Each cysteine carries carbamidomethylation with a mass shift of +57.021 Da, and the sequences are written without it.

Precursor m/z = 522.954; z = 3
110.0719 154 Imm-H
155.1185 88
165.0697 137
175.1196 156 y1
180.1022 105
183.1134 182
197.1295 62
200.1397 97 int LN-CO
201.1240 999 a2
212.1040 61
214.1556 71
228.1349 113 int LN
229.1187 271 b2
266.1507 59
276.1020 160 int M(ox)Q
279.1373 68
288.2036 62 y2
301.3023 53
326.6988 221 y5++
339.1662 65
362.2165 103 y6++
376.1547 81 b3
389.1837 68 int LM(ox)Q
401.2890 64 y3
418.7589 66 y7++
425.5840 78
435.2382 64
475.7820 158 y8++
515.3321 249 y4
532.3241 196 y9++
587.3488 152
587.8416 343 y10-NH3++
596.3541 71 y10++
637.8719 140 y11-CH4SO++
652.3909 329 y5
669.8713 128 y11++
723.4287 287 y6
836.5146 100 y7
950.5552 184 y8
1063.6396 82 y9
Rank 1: N(deam)LM(ox)QLNLAHNILR [98%]
Formula: C67H115N21O20S; Species: Homo sapiens; Precursor neutral mass: 1565.840 Da; Residues whose order the peaks leave open: N1-L2

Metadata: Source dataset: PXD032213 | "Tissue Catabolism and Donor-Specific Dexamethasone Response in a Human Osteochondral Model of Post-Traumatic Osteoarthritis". Sample species: Homo sapiens. Experimental condition: material: articular cartilage; clinical group: normal (Collins grade 0-1); treatment: no treatment; time: 21 days culture; medium: low-glucose phenol red-free DMEM. The peptides come from proteins digested with trypsin. The instrument in this experiment was Q Exactive HF-X; ions were fragmented by HCD.